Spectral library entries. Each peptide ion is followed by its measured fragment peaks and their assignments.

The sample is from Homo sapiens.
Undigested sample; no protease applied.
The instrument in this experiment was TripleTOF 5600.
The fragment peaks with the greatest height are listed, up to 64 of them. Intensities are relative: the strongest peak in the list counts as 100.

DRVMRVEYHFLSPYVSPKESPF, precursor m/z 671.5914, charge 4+
2681.562 [23],
2681.410 [46],
2420.230 [35],
2420.147 [14],
2402.214 [25],
2063.027 [18],
1935.009 [13],
1892.940 [14] [b15],
1891.964 [15],
1793.863 [20] [b14],
1793.839 [18],
1765.913 [14],
1765.893 [22] [a14],
1533.860 [18],
1533.790 [40] [b12],
1515.741 [100] [b12-18],
1186.641 [21],
1186.550 [28] [b9],
1158.610 [28] [b19-18^2+],
1053.548 [20] [y9],
1049.533 [16] [b8],
1032.495 [15] [b8-17],
981.486 [13] [b16-18^2+],
897.459 [27] [b14^2+],
890.494 [18],
890.468 [15] [y8],
888.442 [13] [b14-18^2+],
886.492 [16],
886.433 [16] [b7],
869.454 [13] [b7-17],
791.423 [23],
791.399 [45] [y7],
791.370 [23],
767.387 [32] [b12^2+],
767.377 [16],
758.392 [38] [b12-18^2+],
723.874 [30] [b11^2+],
709.880 [15],
704.392 [14],
704.380 [24],
704.367 [50] [y6],
704.353 [40],
667.340 [22] [y12-17^2+],
667.328 [36] [b10^2+],
653.331 [13],
625.366 [13],
593.794 [40] [b9^2+],
575.797 [22] [y10^2+],
536.271 [13],
529.272 [26],
529.259 [26],
525.255 [15] [b8^2+],
442.234 [24] [internal SPKE],
424.230 [13],
337.186 [15],
263.137 [42] [y2],
261.118 [16],
257.193 [19],
239.155 [49],
233.148 [13],
233.124 [23],
226.156 [34] [internal PK],
136.074 [36] [imm. Y],
110.073 [36] [imm. H]
Conf.: confident